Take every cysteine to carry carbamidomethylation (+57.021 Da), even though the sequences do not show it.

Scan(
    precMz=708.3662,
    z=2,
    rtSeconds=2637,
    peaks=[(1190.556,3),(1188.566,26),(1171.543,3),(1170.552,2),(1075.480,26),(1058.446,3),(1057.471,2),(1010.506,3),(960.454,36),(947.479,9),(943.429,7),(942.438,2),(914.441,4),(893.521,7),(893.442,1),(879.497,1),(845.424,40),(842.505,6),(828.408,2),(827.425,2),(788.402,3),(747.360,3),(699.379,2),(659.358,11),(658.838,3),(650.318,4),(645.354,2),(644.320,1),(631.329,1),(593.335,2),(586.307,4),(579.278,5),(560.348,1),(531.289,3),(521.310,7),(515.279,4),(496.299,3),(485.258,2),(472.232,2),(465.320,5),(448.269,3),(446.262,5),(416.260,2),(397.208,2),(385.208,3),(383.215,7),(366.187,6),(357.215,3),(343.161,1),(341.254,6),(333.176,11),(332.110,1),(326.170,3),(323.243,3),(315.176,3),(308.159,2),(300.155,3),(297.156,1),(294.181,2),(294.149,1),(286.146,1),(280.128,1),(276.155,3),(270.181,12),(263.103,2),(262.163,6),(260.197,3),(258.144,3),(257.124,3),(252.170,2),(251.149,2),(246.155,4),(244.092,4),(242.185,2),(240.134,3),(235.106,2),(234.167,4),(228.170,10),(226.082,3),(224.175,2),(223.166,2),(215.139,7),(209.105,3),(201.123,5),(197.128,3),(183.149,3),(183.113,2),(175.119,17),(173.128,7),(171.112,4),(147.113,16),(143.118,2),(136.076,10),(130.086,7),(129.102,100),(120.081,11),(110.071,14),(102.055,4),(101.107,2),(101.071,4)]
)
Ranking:
  VKLDN[Deamidated]GEYIHAR - 99%
Modifications: deamidation on N5 | Precursor error: -1.9 ppm | Share of listed intensity explained: 43% | Cleavages seen: 11 of 11 | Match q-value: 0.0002 | Organism: Schistosoma mansoni | Precursor neutral mass: 1414.718 Da
Marked peaks: 101.107 (imm K), 102.055 (imm E), 110.071 (imm H), 136.076 (imm Y), 175.119 (y1+), 209.105 (int(HA)), 228.170 (b2+), 242.185 (int(KL)), 246.155 (y2+), 251.149 (int(IH)), 323.243 (b3-H2O+), 341.254 (b3+), 357.215 (int(KLD)), 366.187 (y3-NH3+), 383.215 (y3+), 496.299 (y4+), 650.318 (y11-NH3++), 658.838 (y11++), 659.358 (y5+), 788.402 (y6+), 845.424 (y7+), 942.438 (y8-H2O+), 943.429 (y8-NH3+), 960.454 (y8+), 1057.471 (y9-H2O+), 1058.446 (y9-NH3+), 1075.480 (y9+), 1170.552 (y10-H2O+), 1171.543 (y10-NH3+), 1188.566 (y10+)

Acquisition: organism=Schistosoma mansoni. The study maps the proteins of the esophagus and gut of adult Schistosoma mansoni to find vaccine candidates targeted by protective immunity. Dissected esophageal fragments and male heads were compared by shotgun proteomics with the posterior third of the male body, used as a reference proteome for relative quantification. Conditions of this sample: material: male posterior third (back end); time: adult, 45 days after mouse infection; sex: male. The proteins underwent trypsin digestion.